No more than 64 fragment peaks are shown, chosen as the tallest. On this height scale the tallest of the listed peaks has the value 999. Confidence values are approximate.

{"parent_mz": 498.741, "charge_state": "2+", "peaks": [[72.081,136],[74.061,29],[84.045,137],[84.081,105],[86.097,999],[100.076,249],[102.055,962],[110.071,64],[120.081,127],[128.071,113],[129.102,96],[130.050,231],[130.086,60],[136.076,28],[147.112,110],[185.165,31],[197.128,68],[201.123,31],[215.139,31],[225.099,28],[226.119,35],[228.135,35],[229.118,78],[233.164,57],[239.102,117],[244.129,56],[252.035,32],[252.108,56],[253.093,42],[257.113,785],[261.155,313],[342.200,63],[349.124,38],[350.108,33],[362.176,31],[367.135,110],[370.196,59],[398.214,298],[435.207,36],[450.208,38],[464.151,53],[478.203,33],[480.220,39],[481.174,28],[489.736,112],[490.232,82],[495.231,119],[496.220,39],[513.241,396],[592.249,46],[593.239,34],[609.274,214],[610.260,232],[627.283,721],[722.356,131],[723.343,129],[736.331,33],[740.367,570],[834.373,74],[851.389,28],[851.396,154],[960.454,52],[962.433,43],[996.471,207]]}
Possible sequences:
1) [Formyl]-VELNDHNK - 90%
Chemical formula: C41H65N13O16; Matched intensity: 87%; Cleavages seen: 7 of 7; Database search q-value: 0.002; Protein match: Conserved repeat domain protein (Fjoh_3952, A5FCV7)
Fragment ions:
- 72.081: immonium V
- 84.045: immonium E-18
- 84.081: immonium K-17
- 86.097: immonium L/I
- 100.076: a1
- 102.055: immonium E
- 110.071: immonium H
- 128.071: b1
- 129.102: y1-18
- 130.086: y1-17
- 147.112: y1
- 225.099: DH-28 internal
- 228.135: LN internal
- 229.118: a2
- 239.102: b2-18
- 244.129: y2-17
- 252.108: HN internal
- 253.093: DH internal
- 257.113: b2
- 261.155: y2
- 342.200: a3
- 362.176: y6-17^2
- 367.135: NDH internal
- 370.196: b3
- 398.214: y3
- 435.207: y7^2
- 480.220: LNDH internal
- 489.736: prec-18^2
- 490.232: prec-17^2
- 495.231: y4-18
- 513.241: y4
- 609.274: y5-18
- 610.260: y5-17
- 627.283: y5
- 722.356: y6-18
- 723.343: y6-17
- 736.331: b6
- 740.367: y6
- 851.396: y7-18
- 996.471: prec

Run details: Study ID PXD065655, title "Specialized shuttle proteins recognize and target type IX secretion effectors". The sample was taken from Flavobacterium johnsoniae. Sample conditions: strain: CJ1827 (streptomycin-resistant derivative of ATCC 17061); material: cell lysate; medium: Casitone Yeast Extract (CYE); extract: anti-GFP co-immunoprecipitation after DSSO cross-linking. Peptides were produced with trypsin as the protease. The spectra were recorded on Q Exactive Plus. Multiply charged fragments may be listed at their singly charged m/z, since the data were charge-deconvoluted.